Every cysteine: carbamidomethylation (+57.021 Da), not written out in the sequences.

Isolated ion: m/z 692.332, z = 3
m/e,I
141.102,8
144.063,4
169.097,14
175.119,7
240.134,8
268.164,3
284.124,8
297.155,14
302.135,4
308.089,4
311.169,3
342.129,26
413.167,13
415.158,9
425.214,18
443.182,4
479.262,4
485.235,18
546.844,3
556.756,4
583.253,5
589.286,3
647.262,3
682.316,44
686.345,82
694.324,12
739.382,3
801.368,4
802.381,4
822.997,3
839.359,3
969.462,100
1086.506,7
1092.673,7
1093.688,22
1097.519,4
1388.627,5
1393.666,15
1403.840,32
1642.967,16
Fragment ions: 969.462 = y9 | 686.345 = y6 | 682.316 = b8 | 425.214 = PAQQ internal | 485.235 = y9++ | 1393.666 = y13 | 297.155 = PAQ internal | 169.097 = PA internal | 415.158 = b5 | 284.124 = DPA internal | 141.102 = PA-CO internal | 175.119 = y1 | 583.253 = b7 | 801.368 = y7 | 1097.519 = y10 | 589.286 = y5 | 268.164 = PAV internal
Potential peptides:
1. GGQGDPAVPAQQPADPSTPER (0.90)
Formula: C86H135N27O33
Calculated mass: 2073.9716 Da
Bond coverage: 9 of 20
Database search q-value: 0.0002
Protein: Zinc finger protein 185 (ZNF185, O15231)
Protein's organism: Homo sapiens
Precursor neutral mass: 2073.974 Da
Order taken from the database: G1-D5, P6-A7, P9-Q11, P13-A14, S17-E20

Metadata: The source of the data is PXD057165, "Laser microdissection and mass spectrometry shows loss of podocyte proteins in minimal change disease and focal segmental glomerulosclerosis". Biological source: Homo sapiens. Sample conditions: material: kidney glomeruli (laser-microdissected, FFPE biopsy); clinical group: primary focal segmental glomerulosclerosis. Protease for the digest: trypsin. MS instrument: Q Exactive.